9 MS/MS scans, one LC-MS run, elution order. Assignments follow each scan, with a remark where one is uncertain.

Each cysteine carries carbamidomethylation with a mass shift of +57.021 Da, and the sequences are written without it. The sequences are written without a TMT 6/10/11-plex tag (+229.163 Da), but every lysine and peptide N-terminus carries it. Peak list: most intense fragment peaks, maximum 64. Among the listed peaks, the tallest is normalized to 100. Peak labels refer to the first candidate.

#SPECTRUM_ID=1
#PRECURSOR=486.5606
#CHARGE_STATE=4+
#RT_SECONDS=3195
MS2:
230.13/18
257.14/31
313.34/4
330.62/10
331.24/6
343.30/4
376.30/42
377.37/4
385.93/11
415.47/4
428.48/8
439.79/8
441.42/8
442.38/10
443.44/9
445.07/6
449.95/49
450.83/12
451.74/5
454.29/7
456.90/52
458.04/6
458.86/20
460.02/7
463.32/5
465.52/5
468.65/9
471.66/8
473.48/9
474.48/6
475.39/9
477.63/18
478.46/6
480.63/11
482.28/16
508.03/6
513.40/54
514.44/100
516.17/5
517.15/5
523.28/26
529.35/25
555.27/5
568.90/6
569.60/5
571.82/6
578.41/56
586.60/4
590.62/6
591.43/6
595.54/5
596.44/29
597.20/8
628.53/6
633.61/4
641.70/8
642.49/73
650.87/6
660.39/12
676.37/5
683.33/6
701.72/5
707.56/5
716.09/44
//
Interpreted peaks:
- y_1 +K, 376.30
- y_2 +H, 513.40
- y_2^2+, 257.14
- y_3 +F, 660.39
- y_5^2+ +QQ, 458.86
- b_1 +L, 343.30
- b_2 +V, 442.38
- b_4^2+ +IK, 456.90
- b_5^2+ +N(deam), 514.44
- b_6^2+ +Q, 578.41
- b_8^2+ +QF, 716.09
- b_7^2+ or y_3-H2O, 642.49
- parent-H2O^4+, 482.28
- y_1 M+1, 377.37
Best match: LVIKN(deam)QQFHK (95%)

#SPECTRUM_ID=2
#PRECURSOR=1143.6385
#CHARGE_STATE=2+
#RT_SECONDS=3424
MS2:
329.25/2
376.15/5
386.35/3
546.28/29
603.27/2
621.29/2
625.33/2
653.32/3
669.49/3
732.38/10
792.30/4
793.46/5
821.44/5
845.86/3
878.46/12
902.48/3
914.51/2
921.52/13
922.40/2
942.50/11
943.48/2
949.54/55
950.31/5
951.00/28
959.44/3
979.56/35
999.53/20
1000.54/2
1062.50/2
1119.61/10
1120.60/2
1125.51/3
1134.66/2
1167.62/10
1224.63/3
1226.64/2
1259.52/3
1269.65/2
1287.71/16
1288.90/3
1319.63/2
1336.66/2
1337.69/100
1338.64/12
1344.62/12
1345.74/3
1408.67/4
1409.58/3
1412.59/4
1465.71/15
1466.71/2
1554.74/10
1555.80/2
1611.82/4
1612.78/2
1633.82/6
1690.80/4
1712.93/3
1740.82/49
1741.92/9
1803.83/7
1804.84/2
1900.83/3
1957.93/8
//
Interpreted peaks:
- y_1 +K, 376.15
- y_3 +P(ox)G, 546.28
- y_7, 942.50
- y_8 +G, 999.53
- y_10 +PA, 1167.62
- y_11 +G, 1224.63
- y_12 +P(ox), 1337.69
- y_12^2+, 669.49
- y_13 +A, 1408.67
- y_14 +G, 1465.71
- y_16 +PA, 1633.82
- y_17 +G, 1690.80
- y_17^2+, 845.86
- y_18 +P(ox), 1803.83
- y_18^2+, 902.48
- y_19 +P, 1900.83
- y_19^2+, 951.00
- y_20 +G, 1957.93
- y_20^2+, 979.56
- b_1 +V, 329.25
- b_2 +G, 386.35
- b_5 +PP(ox)G, 653.32
- b_7 +PA, 821.44
- b_8 +G, 878.46
- b_9 +A, 949.54
- b_10 +P(ox), 1062.50
- b_11 +G, 1119.61
- b_13 +PA, 1287.71
- b_14 +G, 1344.62
- b_16 +PL, 1554.74
- b_17 +G, 1611.82
- b_18 +E, 1740.82
- y_12-H2O, 1319.63
- b_13-H2O, 1269.65
- a_5, 625.33
- a_7, 793.46
- a_9, 921.52
- a_18, 1712.93
- y_5 or b_6-H2O, 732.38
- parent-H2O^2+, 1134.66
- y_7 M+1, 943.48
- y_8 M+1, 1000.54
- b_11 M+1, 1120.60
- b_13 M+1, 1288.90
- y_12 M+1, 1338.64
- b_14 M+1, 1345.74
- y_13 M+1, 1409.58
- y_14 M+1, 1466.71
- b_16 M+1, 1555.80
- b_17 M+1, 1612.78
- b_18 M+1, 1741.92
- y_18 M+1, 1804.84
Best match: VGPP(ox)GPAGAP(ox)GPAGPLGEP(ox)GK (75%)

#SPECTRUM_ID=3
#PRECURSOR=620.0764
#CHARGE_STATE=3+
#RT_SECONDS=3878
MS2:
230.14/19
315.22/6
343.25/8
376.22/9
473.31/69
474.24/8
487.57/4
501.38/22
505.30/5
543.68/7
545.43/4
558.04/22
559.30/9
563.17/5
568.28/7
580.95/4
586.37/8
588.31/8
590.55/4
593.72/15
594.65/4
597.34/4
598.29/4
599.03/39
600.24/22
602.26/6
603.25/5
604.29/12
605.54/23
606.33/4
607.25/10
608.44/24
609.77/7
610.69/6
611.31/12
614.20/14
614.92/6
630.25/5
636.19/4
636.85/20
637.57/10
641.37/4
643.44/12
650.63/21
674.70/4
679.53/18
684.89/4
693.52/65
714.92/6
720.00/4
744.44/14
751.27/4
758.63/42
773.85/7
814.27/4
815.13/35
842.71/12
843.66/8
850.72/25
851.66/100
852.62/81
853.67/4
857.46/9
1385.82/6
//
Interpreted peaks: -
Best match: unidentified

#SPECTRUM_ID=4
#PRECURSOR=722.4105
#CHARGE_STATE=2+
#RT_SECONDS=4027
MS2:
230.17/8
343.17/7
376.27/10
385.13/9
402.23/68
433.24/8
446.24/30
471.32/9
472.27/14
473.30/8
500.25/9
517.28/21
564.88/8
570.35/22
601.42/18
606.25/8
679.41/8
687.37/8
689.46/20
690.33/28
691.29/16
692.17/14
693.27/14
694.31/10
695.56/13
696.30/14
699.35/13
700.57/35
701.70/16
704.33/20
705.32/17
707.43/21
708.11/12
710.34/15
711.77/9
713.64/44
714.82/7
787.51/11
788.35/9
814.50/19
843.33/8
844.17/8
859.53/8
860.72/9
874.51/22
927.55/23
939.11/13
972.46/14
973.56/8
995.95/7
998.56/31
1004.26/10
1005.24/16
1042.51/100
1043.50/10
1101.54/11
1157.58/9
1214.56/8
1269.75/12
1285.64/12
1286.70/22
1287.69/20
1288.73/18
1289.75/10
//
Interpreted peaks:
- y_3 +NIR, 402.23
- y_4 +N(deam), 517.28
- y_7 +VNL, 843.33
- y_8 +E, 972.46
- y_9 +E, 1101.54
- b_1 +L, 343.17
- b_2 +E, 472.27
- b_3 +E, 601.42
- b_4 +V, 700.57
- b_5 +N, 814.50
- b_6 +L, 927.55
- b_7 +N(deam), 1042.51
- b_9 +NI, 1269.75
- y_3-NH3, 385.13
- y_4-NH3, 500.25
- parent-H2O^2+, 713.64
- b_4 M+1, 701.70
- y_8 M+1, 973.56
- b_7 M+1, 1043.50
Best match: LEEVNLN(deam)NIR (99%)

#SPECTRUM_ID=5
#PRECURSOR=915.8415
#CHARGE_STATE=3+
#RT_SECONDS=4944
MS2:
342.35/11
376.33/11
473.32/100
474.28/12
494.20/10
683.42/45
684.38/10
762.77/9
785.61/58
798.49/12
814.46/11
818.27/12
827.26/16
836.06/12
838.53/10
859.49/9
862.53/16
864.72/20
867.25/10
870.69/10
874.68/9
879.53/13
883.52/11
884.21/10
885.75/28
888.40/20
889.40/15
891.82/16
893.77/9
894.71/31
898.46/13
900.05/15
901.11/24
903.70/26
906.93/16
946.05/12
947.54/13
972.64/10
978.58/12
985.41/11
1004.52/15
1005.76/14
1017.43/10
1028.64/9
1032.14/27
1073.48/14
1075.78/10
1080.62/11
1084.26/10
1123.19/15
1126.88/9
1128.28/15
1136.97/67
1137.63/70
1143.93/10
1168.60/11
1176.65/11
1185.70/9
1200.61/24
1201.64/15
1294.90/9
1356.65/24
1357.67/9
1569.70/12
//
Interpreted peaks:
- y_1 +K, 376.33
- y_2 +P, 473.32
- y_4 +PI, 683.42
- y_4^2+, 342.35
- y_5 +D, 798.49
- y_9, 1176.65
- y_16^2+, 900.05
- y_18^2+ +QQ(deam), 1028.64
- y_20^2+ +PV, 1126.88
- b_2 +YT, 494.20
- b_6, 947.54
- b_7 +G, 1004.52
- b_9 +PV, 1200.61
- b_11 +GV, 1356.65
- b_13 +NV, 1569.70
- b_13^2+, 785.61
- b_14^2+ +T, 836.06
- b_16^2+ +YG, 946.05
- b_18^2+ +GD, 1032.14
- b_19^2+ +P, 1080.62
- b_20^2+ +I, 1136.97
- b_21^2+ +P, 1185.70
- b_20-H2O^2+, 1128.28
- y_2 M+1, 474.28
- y_4 M+1, 684.38
- b_9 M+1, 1201.64
- b_11 M+1, 1357.67
Best match: YTPVQQ(deam)GPVGVNVTYGGDPIPK (85%) or YTPVQ(deam)QGPVGVNVTYGGDPIPK (10%)
The site of the modification is ambiguous.

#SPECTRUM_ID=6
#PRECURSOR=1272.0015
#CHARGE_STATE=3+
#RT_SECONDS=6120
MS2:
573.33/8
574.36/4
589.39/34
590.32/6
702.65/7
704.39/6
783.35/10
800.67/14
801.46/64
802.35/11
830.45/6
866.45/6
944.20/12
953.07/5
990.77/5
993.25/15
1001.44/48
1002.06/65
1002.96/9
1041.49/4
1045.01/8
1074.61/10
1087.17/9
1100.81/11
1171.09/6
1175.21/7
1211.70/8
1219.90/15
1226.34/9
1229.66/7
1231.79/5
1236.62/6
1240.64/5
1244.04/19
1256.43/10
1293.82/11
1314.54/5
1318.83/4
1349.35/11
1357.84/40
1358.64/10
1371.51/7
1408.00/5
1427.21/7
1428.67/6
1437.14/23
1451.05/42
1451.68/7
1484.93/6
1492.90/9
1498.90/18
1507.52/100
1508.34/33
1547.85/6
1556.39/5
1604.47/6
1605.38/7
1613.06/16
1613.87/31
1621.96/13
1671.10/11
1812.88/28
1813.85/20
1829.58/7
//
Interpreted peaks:
- y_3 +NVK, 589.39
- y_4 +N(deam), 704.39
- y_5 +P, 801.46
- y_7 +WI, 1100.81
- y_8 +E, 1229.66
- y_13, 1812.88
- y_16^3+ +NKN(deam), 800.67
- y_20^2+, 1427.21
- y_21^2+ +M, 1492.90
- b_3 +EVD, 573.33
- b_5 +EQ, 830.45
- b_7 +ML, 1074.61
- b_12^2+, 944.20
- b_13^2+ +N(deam), 1001.44
- b_14^2+ +S, 1045.01
- b_17^2+ +SYF, 1244.04
- b_19^2+ +VE, 1357.84
- b_20^2+ +W, 1451.05
- b_21^2+ +I, 1507.52
- y_5-H2O, 783.35
- y_8-H2O, 1211.70
- b_23-H2O^2+, 1604.47
- y_3 M+1, 590.32
- y_5 M+1, 802.35
- y_13 M+1, 1813.85
Best match: EVDEQMLNVQNKN(deam)SSYFVEWIPN(deam)NVK (65%) or EVDEQMLN(deam)VQNKNSSYFVEWIPN(deam)NVK (10%) or EVDEQMLNVQN(deam)KNSSYFVEWIPN(deam)NVK (10%) or EVDEQMLNVQNKN(deam)SSYFVEWIPNN(deam)VK (10%)
The site of the modification is ambiguous.

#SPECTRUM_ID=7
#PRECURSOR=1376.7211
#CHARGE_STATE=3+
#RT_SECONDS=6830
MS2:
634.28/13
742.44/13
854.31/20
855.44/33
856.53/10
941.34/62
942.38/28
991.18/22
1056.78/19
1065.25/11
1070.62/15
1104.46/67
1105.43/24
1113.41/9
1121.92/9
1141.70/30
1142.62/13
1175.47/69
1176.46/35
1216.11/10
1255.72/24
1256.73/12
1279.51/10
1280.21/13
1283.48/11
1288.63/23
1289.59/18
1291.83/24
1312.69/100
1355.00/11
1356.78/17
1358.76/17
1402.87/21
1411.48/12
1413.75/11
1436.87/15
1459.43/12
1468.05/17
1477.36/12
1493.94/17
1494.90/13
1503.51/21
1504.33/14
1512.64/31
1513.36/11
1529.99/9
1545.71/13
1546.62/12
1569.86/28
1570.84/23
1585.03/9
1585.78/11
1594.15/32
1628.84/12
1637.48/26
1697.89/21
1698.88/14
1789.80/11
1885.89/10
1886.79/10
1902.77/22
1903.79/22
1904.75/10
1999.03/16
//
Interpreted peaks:
- y_6, 634.28
- y_8 +GY, 854.31
- y_9 +S, 941.34
- y_10 +Y, 1104.46
- y_11 +A, 1175.47
- y_12 +L, 1288.63
- y_15 +GSL, 1545.71
- y_18 +NNE, 1902.77
- y_20^2+ +LL, 1065.25
- y_21^2+ +L, 1121.92
- y_24^2+ +QST, 1279.51
- y_28^2+, 1436.87
- y_29^2+ +N, 1493.94
- b_5, 742.44
- b_6 +L, 855.44
- b_8 +SQ, 1070.62
- b_9 +A, 1141.70
- b_10 +N, 1255.72
- b_11 +T, 1356.78
- b_12 +G, 1413.75
- b_14 +GV, 1569.86
- b_15 +Q, 1697.89
- b_17 +ST, 1885.89
- b_18 +L, 1999.03
- b_19^2+ +L, 1056.78
- b_23^2+, 1291.83
- b_28^2+, 1512.64
- b_29^2+ +Y, 1594.15
- b_30^2+ +S, 1637.48
- b_28-H2O^2+, 1503.51
- b_6 M+1, 856.53
- y_9 M+1, 942.38
- y_10 M+1, 1105.43
- b_9 M+1, 1142.62
- y_11 M+1, 1176.46
- b_10 M+1, 1256.73
- y_12 M+1, 1289.59
- y_15 M+1, 1546.62
- b_14 M+1, 1570.84
- b_15 M+1, 1698.88
- b_17 M+1, 1886.79
- y_18 M+1, 1903.79
Best match: ALTQVLSQANTGGVQSTLLLNNEGSLLAYSGYGDTDAR via the M+1 peak (60%) or ALTQVLSQANTGGVQSTLLLNN(deam)EGSLLAYSGYGDTDAR (20%)
Either deamidation, or the instrument picked a heavier isotope.

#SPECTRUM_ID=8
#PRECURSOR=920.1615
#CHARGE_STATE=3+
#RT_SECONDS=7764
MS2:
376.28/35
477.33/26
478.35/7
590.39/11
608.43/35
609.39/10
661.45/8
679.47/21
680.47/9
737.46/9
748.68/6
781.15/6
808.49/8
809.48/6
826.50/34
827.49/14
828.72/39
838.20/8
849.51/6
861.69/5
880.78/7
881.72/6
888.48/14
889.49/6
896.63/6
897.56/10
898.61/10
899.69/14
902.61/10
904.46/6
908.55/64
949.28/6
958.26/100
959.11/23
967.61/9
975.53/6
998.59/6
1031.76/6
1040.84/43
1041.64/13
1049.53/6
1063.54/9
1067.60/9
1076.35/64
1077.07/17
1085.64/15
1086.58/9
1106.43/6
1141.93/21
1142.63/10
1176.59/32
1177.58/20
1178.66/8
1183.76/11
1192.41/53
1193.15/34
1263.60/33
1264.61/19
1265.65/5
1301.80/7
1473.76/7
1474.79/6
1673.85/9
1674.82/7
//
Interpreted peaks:
- y_1 +K, 376.28
- y_2 +T, 477.33
- y_3 +M, 608.43
- y_4 +A, 679.47
- y_5 +F, 826.50
- y_6 +A, 897.56
- y_7 +T, 998.59
- y_8 +S, 1085.64
- y_12^2+, 748.68
- b_7, 1063.54
- b_8 +L, 1176.59
- b_9 +S, 1263.60
- b_11 +PL, 1473.76
- b_11^2+, 737.46
- b_12^2+ +S, 781.15
- b_13 +I, 1673.85
- b_17^2+, 1040.84
- b_18^2+ +A, 1076.35
- b_20^2+ +MT, 1192.41
- y_3-H2O, 590.39
- y_4-H2O, 661.45
- y_5-H2O, 808.49
- b_13-H2O^2+, 828.72
- b_16-H2O^2+, 958.26
- b_17-H2O^2+, 1031.76
- a_6, 888.48
- b_19^2+ or y_19-H2O^2+, 1141.93
- y_2 M+1, 478.35
- y_3 M+1, 609.39
- y_4 M+1, 680.47
- y_5 M+1, 827.49
- y_8 M+1, 1086.58
- b_8 M+1, 1177.58
- b_9 M+1, 1264.61
- b_11 M+1, 1474.79
- b_13 M+1, 1674.82
Best match: N(deam)NNDN(deam)IFLSPLSISTAFAMTK (20%) or N(deam)NN(deam)DNIFLSPLSISTAFAMTK (20%) or N(deam)N(deam)NDNIFLSPLSISTAFAMTK (20%) or NN(deam)NDN(deam)IFLSPLSISTAFAMTK (15%)
The site of the modification is ambiguous.

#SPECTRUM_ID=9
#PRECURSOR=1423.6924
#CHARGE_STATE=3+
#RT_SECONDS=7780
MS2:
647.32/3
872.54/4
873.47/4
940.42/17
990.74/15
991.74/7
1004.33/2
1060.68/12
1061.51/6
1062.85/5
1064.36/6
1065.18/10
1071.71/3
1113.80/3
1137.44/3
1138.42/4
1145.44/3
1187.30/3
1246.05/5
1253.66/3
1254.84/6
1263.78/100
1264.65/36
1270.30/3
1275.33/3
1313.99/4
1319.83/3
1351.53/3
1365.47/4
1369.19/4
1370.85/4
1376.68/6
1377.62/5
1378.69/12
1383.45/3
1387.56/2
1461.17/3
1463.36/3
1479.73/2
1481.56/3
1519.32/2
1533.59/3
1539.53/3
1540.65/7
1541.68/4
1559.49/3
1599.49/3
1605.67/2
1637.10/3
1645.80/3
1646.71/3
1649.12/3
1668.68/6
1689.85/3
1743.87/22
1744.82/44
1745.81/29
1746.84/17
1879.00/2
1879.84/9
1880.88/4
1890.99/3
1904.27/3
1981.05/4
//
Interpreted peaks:
- y_10, 1060.68
- y_12 +CV, 1319.83
- y_13 +G, 1376.68
- y_15 +EY, 1668.68
- y_17 +PL, 1879.00
- y_17^2+, 940.42
- y_18^2+ +T, 990.74
- y_20^2+ +VF, 1113.80
- b_14, 1743.87
- b_18^2+, 1071.71
- b_29^2+, 1689.85
- y_8-NH3, 873.47
- y_10 M+1, 1061.51
- y_13 M+1, 1377.62
Best match: LFGGSSDLMDYDNVPTTVFTPLEYGCVGLSEEEAVAR via the M+1 peak (85%)

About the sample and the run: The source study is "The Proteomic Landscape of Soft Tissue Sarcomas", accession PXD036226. Derived from Homo sapiens. Sample conditions: material: formalin-fixed paraffin-embedded tumour tissue; clinical group: soft tissue sarcoma; mixed: 10 sarcoma patient samples plus pooled reference; fraction: high-pH fraction 04. The enzyme used for digestion was trypsin. Precursors were fragmented using CID; instrument: Orbitrap Fusion Lumos. Expect fragment mass errors of up to 0.5 m/z.